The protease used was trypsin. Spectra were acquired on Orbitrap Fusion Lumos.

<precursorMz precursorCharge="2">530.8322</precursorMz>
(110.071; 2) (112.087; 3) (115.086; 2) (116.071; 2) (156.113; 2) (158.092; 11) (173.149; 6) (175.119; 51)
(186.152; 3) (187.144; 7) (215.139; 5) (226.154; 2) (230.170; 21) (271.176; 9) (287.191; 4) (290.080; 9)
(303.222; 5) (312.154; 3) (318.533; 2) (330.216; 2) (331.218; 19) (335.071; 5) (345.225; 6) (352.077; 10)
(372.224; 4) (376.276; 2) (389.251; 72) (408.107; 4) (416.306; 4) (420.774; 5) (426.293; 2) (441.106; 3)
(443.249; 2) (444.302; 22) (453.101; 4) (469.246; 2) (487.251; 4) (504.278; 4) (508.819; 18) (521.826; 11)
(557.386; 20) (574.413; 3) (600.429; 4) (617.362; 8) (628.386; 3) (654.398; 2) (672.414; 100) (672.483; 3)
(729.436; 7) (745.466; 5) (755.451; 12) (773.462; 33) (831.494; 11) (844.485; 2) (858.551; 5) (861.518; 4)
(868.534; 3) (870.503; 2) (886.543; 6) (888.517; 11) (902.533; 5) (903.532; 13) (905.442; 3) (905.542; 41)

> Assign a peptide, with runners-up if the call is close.
1) [+229.1629]-TLLDTLR (confidence 99%)

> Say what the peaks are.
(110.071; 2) [unknown] (112.087; 3) [R-NH3 immonium] (115.086; 2) [unknown] (116.071; 2) [unknown] (156.113; 2) [unknown] (158.092; 11) [y1-NH3] (173.149; 6) [unknown] (175.119; 51) [y1]
(186.152; 3) [unknown] (187.144; 7) [TL-CO internal] (215.139; 5) [TL internal] (226.154; 2) [unknown] (230.170; 21) [tag ion] (271.176; 9) [y2-NH3] (287.191; 4) [unknown] (290.080; 9) [unknown]
(303.222; 5) [a1] (312.154; 3) [unknown] (318.533; 2) [unknown] (330.216; 2) [unknown] (331.218; 19) [b1] (335.071; 5) [unknown] (345.225; 6) [unknown] (352.077; 10) [unknown]
(372.224; 4) [y3-NH3] (376.276; 2) [unknown] (389.251; 72) [y3] (408.107; 4) [unknown] (416.306; 4) [a2] (420.774; 5) [unknown] (426.293; 2) [b2-H2O] (441.106; 3) [unknown]
(443.249; 2) [LLDT internal] (444.302; 22) [b2] (453.101; 4) [unknown] (469.246; 2) [unknown] (487.251; 4) [y4-NH3] (504.278; 4) [y4] (508.819; 18) [unknown] (521.826; 11) [parent-H2O++]
(557.386; 20) [b3] (574.413; 3) [unknown] (600.429; 4) [unknown] (617.362; 8) [y5] (628.386; 3) [unknown] (654.398; 2) [b4-H2O] (672.414; 100) [b4] (672.483; 3) [unknown]
(729.436; 7) [unknown] (745.466; 5) [a5] (755.451; 12) [b5-H2O] (773.462; 33) [b5] (831.494; 11) [unknown] (844.485; 2) [unknown] (858.551; 5) [a6] (861.518; 4) [unknown]
(868.534; 3) [b6-H2O] (870.503; 2) [unknown] (886.543; 6) [b6] (888.517; 11) [unknown] (902.533; 5) [unknown] (903.532; 13) [unknown] (905.442; 3) [unknown] (905.542; 41) [unknown]

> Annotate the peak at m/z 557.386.
Identity of m/z 557.386: b3 - the first 3 residues (TLL), charge 1+.

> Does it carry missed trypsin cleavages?
No missed sites.

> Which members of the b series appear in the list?
b1, b2, b3, b4, b5 and b6.